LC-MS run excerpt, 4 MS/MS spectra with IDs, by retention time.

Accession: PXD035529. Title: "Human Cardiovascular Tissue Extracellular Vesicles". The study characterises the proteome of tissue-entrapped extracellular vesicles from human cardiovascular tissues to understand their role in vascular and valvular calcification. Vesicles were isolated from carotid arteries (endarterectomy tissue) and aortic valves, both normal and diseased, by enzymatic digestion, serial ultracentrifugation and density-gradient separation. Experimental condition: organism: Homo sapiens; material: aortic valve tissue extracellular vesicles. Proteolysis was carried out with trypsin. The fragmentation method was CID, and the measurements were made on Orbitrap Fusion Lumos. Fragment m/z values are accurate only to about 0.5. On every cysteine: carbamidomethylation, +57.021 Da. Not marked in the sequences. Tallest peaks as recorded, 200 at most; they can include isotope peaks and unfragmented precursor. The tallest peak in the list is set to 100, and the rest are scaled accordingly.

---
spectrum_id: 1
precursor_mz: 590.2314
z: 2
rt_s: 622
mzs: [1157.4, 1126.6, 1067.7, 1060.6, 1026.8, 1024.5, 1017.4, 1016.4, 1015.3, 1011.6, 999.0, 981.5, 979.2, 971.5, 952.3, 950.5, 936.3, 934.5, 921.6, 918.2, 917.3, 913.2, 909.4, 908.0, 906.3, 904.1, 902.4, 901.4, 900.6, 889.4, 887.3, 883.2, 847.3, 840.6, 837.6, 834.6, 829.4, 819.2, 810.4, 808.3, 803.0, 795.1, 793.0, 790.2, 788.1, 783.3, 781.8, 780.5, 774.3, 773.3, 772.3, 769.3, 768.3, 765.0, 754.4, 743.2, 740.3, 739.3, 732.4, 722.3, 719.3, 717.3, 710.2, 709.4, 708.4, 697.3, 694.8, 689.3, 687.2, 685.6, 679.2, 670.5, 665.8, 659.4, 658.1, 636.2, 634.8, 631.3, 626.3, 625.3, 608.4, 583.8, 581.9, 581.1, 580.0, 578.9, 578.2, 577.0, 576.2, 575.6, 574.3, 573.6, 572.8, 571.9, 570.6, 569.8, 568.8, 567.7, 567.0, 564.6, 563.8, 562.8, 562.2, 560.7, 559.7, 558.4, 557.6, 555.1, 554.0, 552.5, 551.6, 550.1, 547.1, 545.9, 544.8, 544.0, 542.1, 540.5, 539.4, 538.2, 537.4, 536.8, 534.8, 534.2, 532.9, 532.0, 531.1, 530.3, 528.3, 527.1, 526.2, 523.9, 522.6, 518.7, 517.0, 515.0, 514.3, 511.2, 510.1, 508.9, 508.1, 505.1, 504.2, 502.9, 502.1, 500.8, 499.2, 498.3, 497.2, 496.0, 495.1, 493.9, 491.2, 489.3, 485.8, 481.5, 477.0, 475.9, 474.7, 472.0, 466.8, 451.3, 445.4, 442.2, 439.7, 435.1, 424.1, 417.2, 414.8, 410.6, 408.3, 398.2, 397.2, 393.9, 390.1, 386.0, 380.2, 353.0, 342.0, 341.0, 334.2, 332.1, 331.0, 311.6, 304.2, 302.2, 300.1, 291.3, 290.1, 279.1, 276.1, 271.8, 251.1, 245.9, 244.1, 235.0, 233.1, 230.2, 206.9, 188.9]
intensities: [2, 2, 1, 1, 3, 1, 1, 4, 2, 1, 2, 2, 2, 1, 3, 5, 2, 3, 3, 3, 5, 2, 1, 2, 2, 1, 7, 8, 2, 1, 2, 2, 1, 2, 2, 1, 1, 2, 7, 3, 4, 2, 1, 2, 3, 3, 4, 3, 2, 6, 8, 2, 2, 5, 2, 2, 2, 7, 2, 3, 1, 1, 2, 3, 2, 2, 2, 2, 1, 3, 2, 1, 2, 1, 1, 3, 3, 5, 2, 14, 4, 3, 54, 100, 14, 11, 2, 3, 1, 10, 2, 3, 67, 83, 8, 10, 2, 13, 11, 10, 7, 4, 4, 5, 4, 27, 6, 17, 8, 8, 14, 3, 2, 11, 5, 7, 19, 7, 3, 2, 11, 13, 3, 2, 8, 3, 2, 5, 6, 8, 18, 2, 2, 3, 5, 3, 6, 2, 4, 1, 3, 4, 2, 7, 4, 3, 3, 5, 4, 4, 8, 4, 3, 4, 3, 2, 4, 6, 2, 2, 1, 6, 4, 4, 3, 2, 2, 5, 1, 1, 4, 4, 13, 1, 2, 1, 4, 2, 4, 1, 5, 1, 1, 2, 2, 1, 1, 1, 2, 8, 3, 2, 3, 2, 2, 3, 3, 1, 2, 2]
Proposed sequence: YDEM[Oxidation]VESM[Dioxidation]K
Assignment confidence: 85%
Mods: oxidation on M4 and dioxidation on M8
Calculated mass: 1178.4471 Da
Backbone bonds with an ion: 5 of 8
Precursor neutral mass: 1178.448 Da
Interpreted peaks:
* 251.1 = a(2)+
* 279.1 = b(2)+
* 397.2 = y(3)+
* 398.2 = y(3)+ isotope
* 526.2 = y(4)+
* 555.1 = b(4)+
* 581.1 = precursor-H2O++
* 625.3 = y(5)+
* 626.3 = y(5)+ isotope
* 772.3 = y(6)+
* 783.3 = b(6)+
* 901.4 = y(7)+

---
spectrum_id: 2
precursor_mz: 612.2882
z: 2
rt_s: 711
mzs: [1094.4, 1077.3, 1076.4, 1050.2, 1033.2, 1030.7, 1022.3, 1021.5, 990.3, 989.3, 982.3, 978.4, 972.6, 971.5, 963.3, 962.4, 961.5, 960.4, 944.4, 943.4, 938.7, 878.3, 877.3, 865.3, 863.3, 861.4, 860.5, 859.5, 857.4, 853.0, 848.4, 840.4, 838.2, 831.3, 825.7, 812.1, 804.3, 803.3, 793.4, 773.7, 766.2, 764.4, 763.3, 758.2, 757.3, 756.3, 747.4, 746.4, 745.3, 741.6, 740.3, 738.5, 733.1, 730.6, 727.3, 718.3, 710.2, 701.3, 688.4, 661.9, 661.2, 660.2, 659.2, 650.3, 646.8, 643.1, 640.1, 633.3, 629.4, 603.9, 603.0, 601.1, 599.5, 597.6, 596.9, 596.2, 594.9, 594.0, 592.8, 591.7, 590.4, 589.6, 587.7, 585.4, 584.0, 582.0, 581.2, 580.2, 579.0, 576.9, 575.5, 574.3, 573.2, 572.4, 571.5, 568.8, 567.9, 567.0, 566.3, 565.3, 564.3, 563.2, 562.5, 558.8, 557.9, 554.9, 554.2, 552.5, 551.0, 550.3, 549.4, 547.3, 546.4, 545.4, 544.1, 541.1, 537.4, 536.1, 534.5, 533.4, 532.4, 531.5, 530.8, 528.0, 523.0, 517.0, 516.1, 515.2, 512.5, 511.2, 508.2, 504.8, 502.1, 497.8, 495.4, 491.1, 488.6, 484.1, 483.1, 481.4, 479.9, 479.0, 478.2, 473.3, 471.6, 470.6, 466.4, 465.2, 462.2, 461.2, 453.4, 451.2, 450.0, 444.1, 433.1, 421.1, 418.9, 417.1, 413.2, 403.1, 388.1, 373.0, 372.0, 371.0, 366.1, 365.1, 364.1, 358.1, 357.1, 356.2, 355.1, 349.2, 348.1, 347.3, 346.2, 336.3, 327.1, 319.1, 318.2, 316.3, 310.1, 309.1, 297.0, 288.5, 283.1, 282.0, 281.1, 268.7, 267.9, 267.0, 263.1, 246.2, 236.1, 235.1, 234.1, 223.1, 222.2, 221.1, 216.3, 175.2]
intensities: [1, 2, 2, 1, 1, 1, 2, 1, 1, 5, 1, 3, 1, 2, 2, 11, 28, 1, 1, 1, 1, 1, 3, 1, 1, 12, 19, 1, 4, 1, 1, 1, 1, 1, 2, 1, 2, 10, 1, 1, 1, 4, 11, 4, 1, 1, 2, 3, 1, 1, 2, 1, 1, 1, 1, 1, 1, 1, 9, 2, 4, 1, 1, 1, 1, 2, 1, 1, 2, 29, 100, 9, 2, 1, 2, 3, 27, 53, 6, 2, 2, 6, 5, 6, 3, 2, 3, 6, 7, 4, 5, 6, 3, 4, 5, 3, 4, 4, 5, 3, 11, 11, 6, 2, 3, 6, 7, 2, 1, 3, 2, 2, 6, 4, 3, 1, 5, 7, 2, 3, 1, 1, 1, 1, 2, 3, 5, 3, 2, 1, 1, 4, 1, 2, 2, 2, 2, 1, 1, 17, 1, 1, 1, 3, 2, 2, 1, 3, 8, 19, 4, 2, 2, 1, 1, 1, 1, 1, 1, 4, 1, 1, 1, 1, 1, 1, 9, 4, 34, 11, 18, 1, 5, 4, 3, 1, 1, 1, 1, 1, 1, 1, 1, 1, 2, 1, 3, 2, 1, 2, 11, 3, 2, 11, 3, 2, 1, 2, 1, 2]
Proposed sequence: M[Dioxidation]VTGDNINTAR
Assignment confidence: 85%
Mods: dioxidation on M1
Calculated mass: 1222.5612 Da
Backbone bonds with an ion: 8 of 10
Precursor neutral mass: 1222.562 Da
Interpreted peaks:
* 235.1 = a(2)+
* 246.2 = y(2)+
* 263.1 = b(2)+
* 346.2 = b(3)-H2O+
* 347.3 = y(3)+
* 364.1 = b(3)+
* 365.1 = b(3)+ isotope
* 403.1 = b(4)-H2O+
* 461.2 = y(4)+
* 462.2 = y(4)+ isotope
* 481.4 = y(9)++
* 536.1 = b(5)+
* 574.3 = y(5)+
* 603.0 = precursor-H2O++
* 688.4 = y(6)+
* 746.4 = b(7)-NH3+
* 763.3 = b(7)+
* 764.4 = b(7)+ isotope
* 803.3 = y(7)+
* 804.3 = y(7)+ isotope
* 860.5 = y(8)+
* 861.4 = y(8)+ isotope
* 877.3 = b(8)+
* 878.3 = b(8)+ isotope
* 961.5 = y(9)+
* 962.4 = y(9)+ isotope
* 978.4 = b(9)+

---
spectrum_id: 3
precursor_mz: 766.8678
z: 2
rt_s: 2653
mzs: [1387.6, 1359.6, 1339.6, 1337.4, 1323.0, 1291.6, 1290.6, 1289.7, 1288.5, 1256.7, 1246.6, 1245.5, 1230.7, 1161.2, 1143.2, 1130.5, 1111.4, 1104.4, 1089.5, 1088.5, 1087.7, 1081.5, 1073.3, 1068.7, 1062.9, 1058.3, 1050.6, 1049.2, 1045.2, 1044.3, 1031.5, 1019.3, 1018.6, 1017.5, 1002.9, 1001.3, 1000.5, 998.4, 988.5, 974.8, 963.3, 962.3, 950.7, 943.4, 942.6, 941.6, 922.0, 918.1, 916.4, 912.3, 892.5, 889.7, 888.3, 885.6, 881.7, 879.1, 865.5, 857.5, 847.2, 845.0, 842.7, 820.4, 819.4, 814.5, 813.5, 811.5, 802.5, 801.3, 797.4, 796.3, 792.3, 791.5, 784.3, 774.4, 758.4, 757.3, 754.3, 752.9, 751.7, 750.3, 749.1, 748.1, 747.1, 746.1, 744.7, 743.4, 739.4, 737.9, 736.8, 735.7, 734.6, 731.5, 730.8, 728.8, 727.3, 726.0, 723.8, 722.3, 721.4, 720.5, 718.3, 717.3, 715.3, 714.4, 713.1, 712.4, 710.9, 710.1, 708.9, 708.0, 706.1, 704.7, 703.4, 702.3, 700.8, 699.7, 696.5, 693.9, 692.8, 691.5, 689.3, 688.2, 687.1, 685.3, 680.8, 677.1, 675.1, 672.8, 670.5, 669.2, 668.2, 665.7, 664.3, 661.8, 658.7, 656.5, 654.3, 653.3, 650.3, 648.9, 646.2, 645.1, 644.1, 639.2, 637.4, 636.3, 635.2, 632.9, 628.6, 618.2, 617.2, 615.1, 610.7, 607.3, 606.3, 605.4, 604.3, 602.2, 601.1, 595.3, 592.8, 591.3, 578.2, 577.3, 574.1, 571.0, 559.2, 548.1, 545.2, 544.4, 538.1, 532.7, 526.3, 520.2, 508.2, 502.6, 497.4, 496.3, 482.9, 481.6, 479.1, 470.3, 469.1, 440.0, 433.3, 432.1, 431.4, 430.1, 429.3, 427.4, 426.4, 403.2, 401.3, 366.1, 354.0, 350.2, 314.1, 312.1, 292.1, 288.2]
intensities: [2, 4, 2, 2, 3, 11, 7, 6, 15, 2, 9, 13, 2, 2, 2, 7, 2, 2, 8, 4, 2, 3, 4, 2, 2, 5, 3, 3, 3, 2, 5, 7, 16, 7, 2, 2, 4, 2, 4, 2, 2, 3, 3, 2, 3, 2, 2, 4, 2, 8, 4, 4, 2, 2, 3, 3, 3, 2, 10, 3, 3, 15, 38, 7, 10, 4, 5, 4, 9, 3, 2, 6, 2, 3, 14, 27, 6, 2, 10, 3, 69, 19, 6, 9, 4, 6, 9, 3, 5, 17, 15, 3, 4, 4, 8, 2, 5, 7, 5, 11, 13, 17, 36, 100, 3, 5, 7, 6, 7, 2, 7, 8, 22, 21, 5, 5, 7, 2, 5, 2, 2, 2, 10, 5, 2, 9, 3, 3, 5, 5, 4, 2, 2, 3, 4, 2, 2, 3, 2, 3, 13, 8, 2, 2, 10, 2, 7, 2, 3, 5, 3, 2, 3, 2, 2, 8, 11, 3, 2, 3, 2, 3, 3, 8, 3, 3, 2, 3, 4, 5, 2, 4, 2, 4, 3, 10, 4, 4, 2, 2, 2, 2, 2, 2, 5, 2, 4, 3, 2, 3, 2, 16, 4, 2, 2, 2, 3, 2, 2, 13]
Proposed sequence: IEGEM[Dioxidation]QVPDVDIR
Assignment confidence: 85%
Mods: dioxidation on M5
Calculated mass: 1531.7188 Da
Backbone bonds with an ion: 7 of 12
Precursor neutral mass: 1531.721 Da
Interpreted peaks:
* 288.2 = y(2)+
* 401.3 = a(4)+
* 403.2 = y(3)+
* 646.2 = y(11)++
* 702.3 = b(6)-H2O+
* 714.4 = y(6)+
* 715.3 = y(6)+ isotope
* 813.5 = y(7)+
* 814.5 = y(7)+ isotope
* 819.4 = b(7)+
* 820.4 = b(7)+ isotope
* 941.6 = y(8)+
* 1031.5 = b(9)+
* 1130.5 = b(10)+
* 1245.5 = b(11)+
* 1246.6 = b(11)+ isotope

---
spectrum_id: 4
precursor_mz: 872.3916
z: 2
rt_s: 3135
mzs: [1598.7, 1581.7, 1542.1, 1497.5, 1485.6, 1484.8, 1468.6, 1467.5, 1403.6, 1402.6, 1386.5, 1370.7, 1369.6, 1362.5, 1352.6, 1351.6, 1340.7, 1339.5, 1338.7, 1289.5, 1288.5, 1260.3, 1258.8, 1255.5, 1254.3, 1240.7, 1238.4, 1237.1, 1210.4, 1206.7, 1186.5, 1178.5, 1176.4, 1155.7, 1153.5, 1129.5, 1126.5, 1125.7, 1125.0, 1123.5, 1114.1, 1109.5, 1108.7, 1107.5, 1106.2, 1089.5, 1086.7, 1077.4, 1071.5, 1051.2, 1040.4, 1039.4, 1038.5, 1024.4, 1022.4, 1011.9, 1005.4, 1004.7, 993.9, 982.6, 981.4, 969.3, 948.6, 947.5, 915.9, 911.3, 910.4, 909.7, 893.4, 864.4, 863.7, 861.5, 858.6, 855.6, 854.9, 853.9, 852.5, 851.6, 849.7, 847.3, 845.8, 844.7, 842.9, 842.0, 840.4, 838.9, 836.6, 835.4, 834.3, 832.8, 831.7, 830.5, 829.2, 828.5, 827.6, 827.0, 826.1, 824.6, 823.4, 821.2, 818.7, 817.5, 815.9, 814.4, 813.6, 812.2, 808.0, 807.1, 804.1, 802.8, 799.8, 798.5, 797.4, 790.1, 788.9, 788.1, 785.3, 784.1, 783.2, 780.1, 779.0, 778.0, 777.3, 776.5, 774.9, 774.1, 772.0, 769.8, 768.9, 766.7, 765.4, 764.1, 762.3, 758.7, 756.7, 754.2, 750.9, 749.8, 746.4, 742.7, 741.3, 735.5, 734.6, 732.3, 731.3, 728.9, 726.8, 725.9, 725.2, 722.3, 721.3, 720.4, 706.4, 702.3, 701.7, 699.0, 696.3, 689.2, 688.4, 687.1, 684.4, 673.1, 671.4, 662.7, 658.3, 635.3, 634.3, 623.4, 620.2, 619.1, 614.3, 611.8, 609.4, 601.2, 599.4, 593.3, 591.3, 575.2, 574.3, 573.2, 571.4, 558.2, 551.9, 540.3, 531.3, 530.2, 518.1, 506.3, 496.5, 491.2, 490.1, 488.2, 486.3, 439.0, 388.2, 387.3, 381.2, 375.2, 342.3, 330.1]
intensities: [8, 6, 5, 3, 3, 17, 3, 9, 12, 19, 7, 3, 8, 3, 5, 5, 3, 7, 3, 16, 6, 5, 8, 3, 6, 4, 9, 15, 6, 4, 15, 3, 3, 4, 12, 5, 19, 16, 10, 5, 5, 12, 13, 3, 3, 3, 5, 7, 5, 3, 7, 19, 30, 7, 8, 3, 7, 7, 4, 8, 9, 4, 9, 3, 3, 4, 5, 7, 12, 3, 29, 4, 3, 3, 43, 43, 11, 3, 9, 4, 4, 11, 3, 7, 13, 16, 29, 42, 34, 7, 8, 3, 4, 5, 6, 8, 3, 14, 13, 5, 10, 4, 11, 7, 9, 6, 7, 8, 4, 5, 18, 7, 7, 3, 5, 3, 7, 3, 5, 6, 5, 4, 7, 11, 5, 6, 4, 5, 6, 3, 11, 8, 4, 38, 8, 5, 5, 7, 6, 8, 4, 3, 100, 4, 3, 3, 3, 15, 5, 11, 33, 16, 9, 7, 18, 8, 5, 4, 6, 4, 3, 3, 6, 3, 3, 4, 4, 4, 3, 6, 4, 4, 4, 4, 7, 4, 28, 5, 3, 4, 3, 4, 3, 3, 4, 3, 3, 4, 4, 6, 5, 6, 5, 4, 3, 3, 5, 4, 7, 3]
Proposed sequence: IDINM[Dioxidation]SGFNETDDLK
Assignment confidence: 90%
Mods: dioxidation on M5
Calculated mass: 1742.7669 Da
Backbone bonds with an ion: 12 of 14
Precursor neutral mass: 1742.769 Da
Interpreted peaks:
* 342.3 = b(3)+
* 375.2 = y(3)+
* 591.3 = y(5)+
* 688.4 = b(6)-H2O+
* 706.4 = b(6)+
* 720.4 = y(6)+
* 746.4 = b(7)-NH3+
* 758.7 = y(13)++
* 815.9 = y(14)++
* 834.3 = y(7)+
* 863.7 = precursor-H2O++
* 893.4 = b(8)-NH3+
* 910.4 = b(8)+
* 911.3 = b(8)+ isotope
* 981.4 = y(8)+
* 1024.4 = b(9)+
* 1038.5 = y(9)+
* 1039.4 = y(9)+ isotope
* 1125.7 = y(10)+
* 1153.5 = b(10)+
* 1288.5 = y(11)+
* 1351.6 = b(12)-H2O+
* 1369.6 = b(12)+
* 1370.7 = b(12)+ isotope
* 1402.6 = y(12)+
* 1403.6 = y(12)+ isotope
* 1467.5 = b(13)-NH3+
* 1468.6 = b(13)-NH3+ isotope
* 1484.8 = b(13)+
* 1485.6 = b(13)+ isotope